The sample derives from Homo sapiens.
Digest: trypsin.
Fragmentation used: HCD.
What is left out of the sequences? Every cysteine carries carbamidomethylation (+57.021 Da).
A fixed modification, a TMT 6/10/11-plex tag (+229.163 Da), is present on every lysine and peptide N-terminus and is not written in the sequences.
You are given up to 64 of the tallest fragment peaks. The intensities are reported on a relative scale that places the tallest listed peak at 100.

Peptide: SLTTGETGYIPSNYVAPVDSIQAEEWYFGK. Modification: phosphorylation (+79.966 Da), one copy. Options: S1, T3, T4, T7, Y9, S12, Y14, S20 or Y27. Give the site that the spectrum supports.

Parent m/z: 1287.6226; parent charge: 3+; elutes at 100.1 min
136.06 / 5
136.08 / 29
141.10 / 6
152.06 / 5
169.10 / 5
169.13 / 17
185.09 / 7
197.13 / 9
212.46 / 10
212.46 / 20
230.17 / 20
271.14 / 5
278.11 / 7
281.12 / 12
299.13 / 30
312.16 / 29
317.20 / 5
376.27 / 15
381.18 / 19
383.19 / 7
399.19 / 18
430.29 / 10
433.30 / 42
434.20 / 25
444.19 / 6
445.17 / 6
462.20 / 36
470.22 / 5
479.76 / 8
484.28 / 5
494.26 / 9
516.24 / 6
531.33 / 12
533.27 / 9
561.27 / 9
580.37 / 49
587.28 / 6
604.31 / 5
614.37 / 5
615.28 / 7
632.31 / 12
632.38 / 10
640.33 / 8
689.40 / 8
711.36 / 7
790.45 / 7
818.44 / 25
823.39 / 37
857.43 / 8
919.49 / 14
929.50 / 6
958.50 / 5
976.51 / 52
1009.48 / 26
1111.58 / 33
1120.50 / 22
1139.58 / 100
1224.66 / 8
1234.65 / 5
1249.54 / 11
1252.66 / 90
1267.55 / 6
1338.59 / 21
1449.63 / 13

The evidence from y4 at 823.39, y5 at 1009.48 and y8 at 1338.59 fits Y27 and not S20. y4 at 823.39, y5 at 1009.48 and y8 at 1338.59 will fit Y27 but will not fit Y14. y4 at 823.39, y5 at 1009.48 and y8 at 1338.59 can be matched with the modification on Y27, but not with it on S12. The position is Y27, as in SLTTGETGYIPSNYVAPVDSIQAEEWY[Phospho]FGK.

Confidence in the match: 0.90
Ion assignments:
  376.27 y1 +K
  433.30 y2 +G
  580.37 y3 +F
  823.39 y4 +Y[Phospho]
  1009.48 y5 +W
  1267.55 y7 +EE
  1338.59 y8 +A
  317.20 b1 +S
  430.29 b2 +L
  531.33 b3 +T
  632.38 b4 +T
  689.40 b5 +G
  818.44 b6 +E
  919.49 b7 +T
  976.51 b8 +G
  1139.58 b9 +Y
  1252.66 b10 +I
  1120.50 y6-H2O
  1249.54 y7-H2O
  1449.63 y9-NH3
  614.37 b4-H2O
  958.50 b8-H2O
  1234.65 b10-H2O
  790.45 a6
  1111.58 a9
  1224.66 a10
  141.10 int. AP-CO
  169.10 int. AP
  169.13 int. PV-CO
  185.09 int. PS
  197.13 int. PV
  278.11 int. NY
  281.12 int. PSN-H2O
  299.13 int. PSN
  312.16 int. PVD
  383.19 int. APVD
  399.19 int. PVDS
  445.17 int. EEW
  462.20 int. PSNY
  561.27 int. PSNYV
  632.31 int. PSNYVA
  640.33 int. PVDSIQ
  136.08 immonium Y
  230.17 whole tag